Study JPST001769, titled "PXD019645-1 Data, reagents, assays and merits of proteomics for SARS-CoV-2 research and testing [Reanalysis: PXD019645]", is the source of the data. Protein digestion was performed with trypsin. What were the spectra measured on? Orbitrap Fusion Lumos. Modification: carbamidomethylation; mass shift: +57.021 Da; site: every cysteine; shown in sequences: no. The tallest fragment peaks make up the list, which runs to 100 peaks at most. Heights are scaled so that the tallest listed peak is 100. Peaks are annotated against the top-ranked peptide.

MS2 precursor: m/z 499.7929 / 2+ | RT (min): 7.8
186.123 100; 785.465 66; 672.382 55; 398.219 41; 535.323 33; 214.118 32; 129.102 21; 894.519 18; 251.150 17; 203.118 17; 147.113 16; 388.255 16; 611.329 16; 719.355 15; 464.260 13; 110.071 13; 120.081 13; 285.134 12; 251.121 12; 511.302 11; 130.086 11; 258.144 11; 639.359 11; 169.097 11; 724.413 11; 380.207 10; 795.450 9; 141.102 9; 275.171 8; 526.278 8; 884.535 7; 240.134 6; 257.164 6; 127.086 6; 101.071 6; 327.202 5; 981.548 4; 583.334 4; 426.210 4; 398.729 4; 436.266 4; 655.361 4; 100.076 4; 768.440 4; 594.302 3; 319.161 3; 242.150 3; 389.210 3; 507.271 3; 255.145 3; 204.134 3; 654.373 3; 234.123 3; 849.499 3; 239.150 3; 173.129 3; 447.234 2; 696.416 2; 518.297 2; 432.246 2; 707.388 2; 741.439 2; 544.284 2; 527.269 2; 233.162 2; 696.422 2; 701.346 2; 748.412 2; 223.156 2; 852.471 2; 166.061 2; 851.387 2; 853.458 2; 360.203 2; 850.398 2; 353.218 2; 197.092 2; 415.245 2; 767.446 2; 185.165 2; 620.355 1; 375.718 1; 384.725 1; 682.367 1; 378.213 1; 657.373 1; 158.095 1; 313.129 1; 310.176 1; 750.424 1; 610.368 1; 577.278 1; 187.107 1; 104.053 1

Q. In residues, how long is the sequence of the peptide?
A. 8 amino acid residues.

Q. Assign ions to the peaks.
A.
y1 +K 147.113
y2 +Q 275.171
y3 +L 388.255
y4 +F 535.323
y5 +H 672.382
y6 +L 785.465
y7 +V 884.535
b2 +NV 214.118
b3 +L 327.202
b4 +H 464.260
b5 +F 611.329
b6 +L 724.413
b7 +Q 852.471
y1-H2O 129.102
y1-NH3 130.086
y2-NH3 258.144
y4-NH3 518.297
y5-NH3 655.361
y6-NH3 768.440
y6-NH3^2 384.725
b2-NH3 197.092
b3-NH3 310.176
b4-NH3 447.234
b5-NH3 594.302
b6-NH3 707.388
a2 186.123
a4 436.266
a5 583.334
a6 696.416
LH-CO internal 223.156
LQ internal 242.150
LH internal 251.150
HF internal 285.134
LHF internal 398.219
LHFL internal 511.302
HFLQ internal 526.278
Imm-Q 101.071
Imm-H 110.071
Imm-F 120.081

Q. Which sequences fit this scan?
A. NVLHFLQK
Match confidence: 99%
Also possible: none in contention

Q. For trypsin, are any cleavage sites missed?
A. Missed sites: 0.

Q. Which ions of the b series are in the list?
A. b2, b3, b4, b5, b6 and b7.

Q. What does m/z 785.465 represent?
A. The ion at m/z 785.465 is y6, corresponding to the last 6 residues (LHFLQK), charge 1+.

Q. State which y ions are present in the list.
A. y1, y2, y3, y4, y5, y6 and y7.